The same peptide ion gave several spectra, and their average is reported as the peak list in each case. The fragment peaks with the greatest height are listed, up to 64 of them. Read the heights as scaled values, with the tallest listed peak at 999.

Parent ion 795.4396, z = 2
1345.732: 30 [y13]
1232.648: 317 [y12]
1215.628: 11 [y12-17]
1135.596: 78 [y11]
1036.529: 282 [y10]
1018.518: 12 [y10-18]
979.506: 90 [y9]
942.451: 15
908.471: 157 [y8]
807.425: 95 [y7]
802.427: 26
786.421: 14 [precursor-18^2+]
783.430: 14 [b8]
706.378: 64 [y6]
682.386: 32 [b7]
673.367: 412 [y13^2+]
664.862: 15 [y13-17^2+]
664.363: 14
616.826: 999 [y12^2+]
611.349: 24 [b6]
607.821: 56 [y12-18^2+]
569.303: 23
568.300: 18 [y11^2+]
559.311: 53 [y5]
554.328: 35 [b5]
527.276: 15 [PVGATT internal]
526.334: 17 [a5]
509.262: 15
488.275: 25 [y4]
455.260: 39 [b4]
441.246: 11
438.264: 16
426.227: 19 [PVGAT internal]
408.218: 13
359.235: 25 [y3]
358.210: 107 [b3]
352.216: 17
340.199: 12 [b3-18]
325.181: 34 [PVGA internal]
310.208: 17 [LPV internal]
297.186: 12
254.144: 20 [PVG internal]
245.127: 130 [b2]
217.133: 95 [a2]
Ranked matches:
1) MILPVGATTFAEALR - almost certain, 99%
Formula: C72H120N18O20S
Cleavages seen: 11 of 14
Residues the ladder does not order: M1-I2, A13-R15

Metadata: The sample material stems from Zea mays. The spectra were recorded with CID fragmentation.